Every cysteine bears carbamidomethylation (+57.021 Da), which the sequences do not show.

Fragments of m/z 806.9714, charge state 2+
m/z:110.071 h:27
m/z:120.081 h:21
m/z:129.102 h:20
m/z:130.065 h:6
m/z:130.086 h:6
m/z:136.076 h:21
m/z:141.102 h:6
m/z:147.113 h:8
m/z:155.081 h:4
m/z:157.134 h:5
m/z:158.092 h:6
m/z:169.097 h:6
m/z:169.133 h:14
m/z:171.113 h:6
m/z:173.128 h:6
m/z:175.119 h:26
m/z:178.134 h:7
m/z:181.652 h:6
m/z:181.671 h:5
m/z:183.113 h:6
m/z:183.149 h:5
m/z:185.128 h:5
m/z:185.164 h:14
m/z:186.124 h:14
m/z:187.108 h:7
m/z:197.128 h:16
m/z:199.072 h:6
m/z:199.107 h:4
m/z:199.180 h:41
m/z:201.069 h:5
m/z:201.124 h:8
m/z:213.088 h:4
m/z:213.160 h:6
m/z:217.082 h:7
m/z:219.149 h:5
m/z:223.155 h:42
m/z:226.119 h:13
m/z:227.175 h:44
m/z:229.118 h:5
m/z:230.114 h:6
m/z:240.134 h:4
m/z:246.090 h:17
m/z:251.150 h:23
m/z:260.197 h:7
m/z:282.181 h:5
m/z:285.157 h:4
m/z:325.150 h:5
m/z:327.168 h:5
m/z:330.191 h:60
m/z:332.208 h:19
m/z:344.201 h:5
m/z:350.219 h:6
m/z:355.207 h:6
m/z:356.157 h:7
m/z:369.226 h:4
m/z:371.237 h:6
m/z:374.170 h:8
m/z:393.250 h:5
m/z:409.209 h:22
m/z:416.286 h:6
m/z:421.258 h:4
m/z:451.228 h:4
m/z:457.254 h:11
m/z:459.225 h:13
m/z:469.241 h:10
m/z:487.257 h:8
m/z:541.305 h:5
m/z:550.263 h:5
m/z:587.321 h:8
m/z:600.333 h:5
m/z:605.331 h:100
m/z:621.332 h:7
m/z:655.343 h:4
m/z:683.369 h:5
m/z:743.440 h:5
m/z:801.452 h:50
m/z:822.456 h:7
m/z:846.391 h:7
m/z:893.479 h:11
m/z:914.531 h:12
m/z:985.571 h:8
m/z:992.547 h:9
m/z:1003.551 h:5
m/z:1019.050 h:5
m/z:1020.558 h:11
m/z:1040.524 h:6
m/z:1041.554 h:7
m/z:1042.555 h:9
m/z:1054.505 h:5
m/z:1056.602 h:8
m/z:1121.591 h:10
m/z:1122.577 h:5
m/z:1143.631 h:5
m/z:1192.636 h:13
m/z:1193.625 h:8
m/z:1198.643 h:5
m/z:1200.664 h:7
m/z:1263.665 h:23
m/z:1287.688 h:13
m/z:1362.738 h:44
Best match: LLVSGSAALPVPVFDK
Match confidence: firm, 99%
Mods: none
Elemental formula: C76H125N17O21
Monoisotopic mass: 1611.9236 Da
Bond coverage: 11 of 15
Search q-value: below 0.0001
Species: Mycobacterium tuberculosis
Order taken from the database: P10-V11, P12-V13, F14-D15
Peaks accounted for: 120.081 [imm F] | 129.102 [y1-H2O] | 130.086 [y1-NH3] | 147.113 [y1] | 199.180 [a2] | 227.175 [b2] | 230.114 [int(SAA)] | 282.181 [int(ALP)] | 393.250 [int(PVPV)] | 409.209 [y3] | 459.225 [int(PVFD)] | 587.321 [y5-H2O] | 605.331 [y5] | 655.343 [int(PVPVFD)] | 801.452 [y7] | 914.531 [y8] | 985.571 [y9] | 1056.602 [y10] | 1143.631 [y11] | 1200.664 [y12] | 1287.688 [y13]

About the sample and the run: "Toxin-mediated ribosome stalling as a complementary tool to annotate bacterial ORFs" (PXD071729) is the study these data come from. Origin (species): Mycobacterium tuberculosis H37Rv. Peptides were generated by digestion with trypsin. The instrument used was Orbitrap Eclipse.